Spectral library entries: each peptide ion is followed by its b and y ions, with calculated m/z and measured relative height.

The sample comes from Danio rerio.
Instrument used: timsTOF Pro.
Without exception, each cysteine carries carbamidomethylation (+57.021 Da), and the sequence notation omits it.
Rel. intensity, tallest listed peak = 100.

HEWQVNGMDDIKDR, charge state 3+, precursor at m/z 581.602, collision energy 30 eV
(266.166,44) [y4^2]
(267.109,64) [b2]
(290.146,10) [y2]
(323.680,40) [y5^2]
(381.193,16) [y6^2]
(397.683,33) [b6^2]
(418.241,46) [y3]
(426.193,29) [b7^2]
(446.713,6) [y7^2]
(453.188,59) [b3]
(475.224,6) [y8^2]
(531.325,26) [y4]
(532.245,19) [y9^2]
(581.247,28) [b4]
(581.780,28) [y10^2]
(646.352,18) [y5]
(663.283,19) [b11^2]
(680.315,6) [b5]
(727.330,17) [b12^2]
(738.849,39) [y12^2]
(761.379,100) [y6]
(784.844,29) [b13^2]
(794.358,12) [b6]
(803.370,22) [y13^2]
(851.379,6) [b7]
(892.419,25) [y7]
(949.441,28) [y8]
(982.420,12) [b8]
(1063.484,13) [y9]
(1162.552,6) [y10]

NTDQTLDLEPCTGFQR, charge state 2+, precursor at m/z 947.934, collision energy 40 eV
(303.178,39) [y2]
(331.125,31) [b3]
(459.183,49) [b4]
(507.267,33) [y4]
(560.231,42) [b5]
(608.315,37) [y5]
(673.315,100) [b6]
(768.346,31) [y6]
(788.342,22) [b7]
(865.398,74) [y7]
(901.426,8) [b8]
(994.441,26) [y8]
(1030.469,33) [b9]
(1107.525,15) [y9]
(1222.552,26) [y10]
(1335.636,26) [y11]

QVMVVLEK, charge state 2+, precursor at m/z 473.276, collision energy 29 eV
(228.134,18) [b2]
(276.155,35) [y2]
(359.175,23) [b3]
(389.239,100) [y3]
(488.308,51) [y4]
(557.312,6) [b5]
(587.376,33) [y5]
(670.396,17) [b6]
(718.417,51) [y6]
(799.438,15) [b7]
(817.485,28) [y7]

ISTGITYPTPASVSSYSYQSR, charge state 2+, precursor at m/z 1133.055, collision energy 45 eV
(359.193,60) [b4]
(390.210,67) [y3]
(472.277,100) [b5]
(553.273,74) [y4]
(573.324,63) [b6]
(640.305,33) [y5]
(736.388,28) [b7]
(803.368,29) [y6]
(833.440,13) [b8]
(890.400,29) [y7]
(934.488,45) [b9]
(977.432,44) [y8]
(1076.501,33) [y9]
(1102.578,32) [b11]
(1288.678,38) [b13]
(1529.723,12) [y14]

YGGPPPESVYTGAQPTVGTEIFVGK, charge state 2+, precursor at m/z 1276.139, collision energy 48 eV
(204.134,74) [y2]
(278.114,85) [b3]
(375.166,33) [b4]
(450.271,46) [y4]
(472.219,39) [b5]
(563.355,17) [y5]
(569.272,61) [b6]
(692.398,17) [y6]
(698.314,69) [b7]
(785.346,30) [b8]
(850.467,26) [y8]
(884.415,80) [b9]
(1047.478,41) [b10]
(1147.636,26) [y11]
(1148.526,100) [b11]
(1275.694,72) [y12]
(1276.584,70) [b13]
(1404.643,22) [b14]

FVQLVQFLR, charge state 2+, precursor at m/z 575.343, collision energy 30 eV
(247.144,82) [b2]
(375.203,93) [b3]
(435.271,89) [y3]
(488.287,100) [b4]
(563.330,62) [y4]
(662.398,39) [y5]
(715.414,52) [b6]
(775.482,88) [y6]
(903.541,32) [y7]
(1002.609,20) [y8]

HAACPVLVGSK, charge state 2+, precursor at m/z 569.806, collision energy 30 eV
(234.145,37) [y2]
(280.140,51) [b3]
(291.166,100) [y3]
(390.235,80) [y4]
(440.171,98) [b4]
(503.319,81) [y5]
(537.224,26) [b5]
(636.292,65) [b6]
(699.440,13) [y7]
(749.376,57) [b7]
(848.445,10) [b8]
(859.471,35) [y8]
(905.466,24) [b9]
(930.508,70) [y9]
(992.498,45) [b10]
(1001.545,10) [y10]

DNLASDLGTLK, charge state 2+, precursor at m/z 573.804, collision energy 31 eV
(343.161,77) [b3]
(414.198,9) [b4]
(418.266,84) [y4]
(531.350,29) [y5]
(616.257,28) [b6]
(646.377,29) [y6]
(733.409,100) [y7]
(786.363,41) [b8]
(804.446,61) [y8]
(917.530,22) [y9]

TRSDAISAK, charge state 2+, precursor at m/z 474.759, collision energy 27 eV
(218.150,13) [y2]
(305.182,59) [y3]
(345.188,5) [b3]
(418.266,13) [y4]
(460.215,49) [b4]
(489.303,31) [y5]
(531.252,100) [b5]
(604.330,16) [y6]
(644.336,40) [b6]
(691.362,11) [y7]
(731.368,24) [b7]
(802.405,20) [b8]

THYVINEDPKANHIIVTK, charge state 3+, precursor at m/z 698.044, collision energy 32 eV
(239.114,63) [b2]
(248.160,78) [y2]
(347.229,15) [y3]
(402.177,83) [b3]
(412.753,52) [y7^2]
(429.211,58) [b7^2]
(460.313,31) [y4]
(486.725,22) [b8^2]
(501.246,100) [b4]
(512.319,6) [y9^2]
(535.251,32) [b9^2]
(560.846,42) [y10^2]
(573.397,40) [y5]
(614.330,49) [b5]
(618.359,38) [y11^2]
(682.880,34) [y12^2]
(691.839,27) [b12^2]
(710.456,34) [y6]
(728.373,9) [b6]
(739.902,34) [y13^2]
(760.368,38) [b13^2]
(796.444,59) [y14^2]
(816.910,29) [b14^2]
(824.499,33) [y7]
(845.978,39) [y15^2]
(857.415,6) [b7]
(873.452,8) [b15^2]
(895.536,39) [y8]
(922.986,42) [b16^2]
(927.510,7) [y16^2]
(972.442,31) [b8]
(973.510,24) [b17^2]
(1023.631,19) [y9]
(1069.495,31) [b9]
(1120.684,6) [y10]
(1235.711,6) [y11]
(1268.627,15) [b11]
(1382.670,6) [b12]

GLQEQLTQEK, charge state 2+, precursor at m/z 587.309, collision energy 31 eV
(276.155,37) [y2]
(299.171,20) [b3]
(404.214,35) [y3]
(428.214,20) [b4]
(505.262,100) [y4]
(556.273,24) [b5]
(618.346,57) [y5]
(669.357,10) [b6]
(746.404,50) [y6]
(770.404,12) [b7]
(875.447,27) [y7]
(1003.505,25) [y8]

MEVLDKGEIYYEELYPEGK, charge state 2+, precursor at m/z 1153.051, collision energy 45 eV
(204.134,75) [y2]
(261.090,83) [b2]
(333.177,42) [y3]
(360.159,41) [b3]
(430.230,100) [y4]
(473.243,34) [b4]
(588.270,32) [b5]
(593.293,53) [y5]
(706.377,9) [y6]
(716.365,12) [b6]
(773.386,11) [b7]
(835.420,39) [y7]
(902.429,49) [b8]
(964.462,42) [y8]
(1015.513,41) [b9]
(1178.576,20) [b10]
(1290.589,9) [y10]
(1341.640,10) [b11]

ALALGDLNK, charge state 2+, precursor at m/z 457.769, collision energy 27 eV
(185.128,10) [b2]
(256.166,15) [b3]
(261.156,20) [y2]
(369.250,10) [b4]
(374.240,46) [y3]
(489.267,26) [y4]
(541.298,11) [b6]
(546.288,100) [y5]
(654.382,8) [b7]
(659.372,49) [y6]
(730.409,52) [y7]
(843.493,5) [y8]

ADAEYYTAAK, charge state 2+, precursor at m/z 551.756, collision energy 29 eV
(289.187,87) [y3]
(390.235,75) [y4]
(553.298,16) [y5]
(716.361,100) [y6]
(845.404,32) [y7]
(885.362,36) [b8]
(916.441,51) [y8]
(1031.468,41) [y9]